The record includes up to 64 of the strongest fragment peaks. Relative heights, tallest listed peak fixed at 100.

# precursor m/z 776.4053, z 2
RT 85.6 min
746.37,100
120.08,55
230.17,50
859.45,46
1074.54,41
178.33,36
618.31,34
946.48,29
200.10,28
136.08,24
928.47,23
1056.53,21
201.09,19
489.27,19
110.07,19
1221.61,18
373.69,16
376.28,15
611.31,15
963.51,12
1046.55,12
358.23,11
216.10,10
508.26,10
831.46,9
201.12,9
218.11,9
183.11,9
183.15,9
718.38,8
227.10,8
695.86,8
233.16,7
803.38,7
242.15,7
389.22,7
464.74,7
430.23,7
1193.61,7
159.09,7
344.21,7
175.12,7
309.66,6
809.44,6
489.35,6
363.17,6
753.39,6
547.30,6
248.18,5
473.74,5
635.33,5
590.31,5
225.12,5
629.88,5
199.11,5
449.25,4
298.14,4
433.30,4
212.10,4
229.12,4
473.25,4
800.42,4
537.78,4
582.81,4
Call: [+229.1629]-QMEQISQFLQA (99%)
Matched intensity: 64%
Backbone bonds with an ion: 9 of 10
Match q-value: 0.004
Source protein: Transgelin-2 (TAGLN2, P37802)
Organism: Homo sapiens
Observed mass: 1550.796 Da
Termini: one end was not made by the enzyme
Order taken from the database: Q10-A11
Marked peaks: y2 218.11, b1 358.23, b2 489.27, b3 618.31, b4 746.37, b5 859.45, b6 946.48, b7 1074.54, b8 1221.61, y2-H2O 200.10, y2-NH3 201.09, b6-H2O 928.47, b7-H2O 1056.53, a3 590.31, a4 718.38, a5 831.46, a7 1046.55, internal IS-H2O 183.11, internal IS 201.12, internal SQ 216.10, internal QI 242.15, internal SQF 363.17, internal QFL 389.22, imm. F 120.08, intact tag 230.17

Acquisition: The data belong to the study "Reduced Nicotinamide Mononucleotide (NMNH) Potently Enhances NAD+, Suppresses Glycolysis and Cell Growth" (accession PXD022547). The sample is from Homo sapiens. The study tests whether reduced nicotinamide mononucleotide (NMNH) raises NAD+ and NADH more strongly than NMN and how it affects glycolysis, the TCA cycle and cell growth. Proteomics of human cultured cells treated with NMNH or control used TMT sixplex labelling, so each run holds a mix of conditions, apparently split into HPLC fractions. Recorded for this sample: material: cultured cells. Digest: trypsin. The fragmentation method was HCD, and the measurements were made on Orbitrap Fusion Lumos.